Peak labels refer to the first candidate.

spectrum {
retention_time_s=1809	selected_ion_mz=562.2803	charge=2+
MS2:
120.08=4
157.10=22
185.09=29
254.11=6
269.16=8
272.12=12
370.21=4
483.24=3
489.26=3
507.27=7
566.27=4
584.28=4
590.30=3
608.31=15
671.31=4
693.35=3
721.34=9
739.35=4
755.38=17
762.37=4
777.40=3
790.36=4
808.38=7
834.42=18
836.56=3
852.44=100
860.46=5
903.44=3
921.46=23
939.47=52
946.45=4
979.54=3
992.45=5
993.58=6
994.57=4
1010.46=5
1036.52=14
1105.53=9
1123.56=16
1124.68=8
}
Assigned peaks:
269.16  y2 +HL
507.27  y4 +HT
608.31  y5 +T
755.38  y6 +F
852.44  y7 +P
939.47  y8 +S
1036.52  y9 +P
185.09  b2 +SP
272.12  b3 +S
992.45  b9
489.26  y4-H2O
590.30  y5-H2O
834.42  y7-H2O
921.46  y8-H2O
254.11  b3-H2O
157.10  a2
483.24  PFTH internal
584.28  PFTHT internal
721.34  PFTHTH internal
Putative peptide: SPSPFTHTHL
Chance of being right: 0.99
Also possible: n/a
Chemical formula: C51H74N14O15; Error: +0.2 ppm; Bonds covered: 8 of 9; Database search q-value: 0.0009

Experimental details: The sample analysed here came from Homo sapiens. The sample: strain: C1R.B*07:02; material: B-lymphoblastoid cells; genotype: transfected with HLA-B*07:02; treatment: uninfected; extract: HLA class I peptides immunopurified with W6/32 antibody; fraction: pool 6. No protease digestion was performed before the peptides were measured. Source instrument: Q Exactive.